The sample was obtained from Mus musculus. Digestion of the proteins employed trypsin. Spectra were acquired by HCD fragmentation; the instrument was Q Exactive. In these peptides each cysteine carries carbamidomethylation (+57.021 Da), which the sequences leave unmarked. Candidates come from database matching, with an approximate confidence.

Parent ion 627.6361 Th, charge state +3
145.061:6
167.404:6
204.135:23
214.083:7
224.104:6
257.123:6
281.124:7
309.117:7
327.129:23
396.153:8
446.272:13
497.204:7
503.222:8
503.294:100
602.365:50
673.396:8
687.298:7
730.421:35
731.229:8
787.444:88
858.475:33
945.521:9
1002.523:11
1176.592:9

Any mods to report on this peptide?
Yes. To report: a diglycine remnant of ubiquitin on K19.

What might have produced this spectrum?
EGTGSTATSSGSAGGAVGK(gg)GK
Conf.: confident

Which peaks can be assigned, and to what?
145.061 is internal GS; 204.135 is y2; 257.123 is internal AGGA; 327.129 is b4-H2O; 446.272 is y3; 503.294 is y4; 602.365 is y5; 673.396 is y6; 687.298 is b8-H2O; 730.421 is y7; 787.444 is y8; 858.475 is y9; 945.521 is y10; 1002.523 is y11; 1176.592 is y13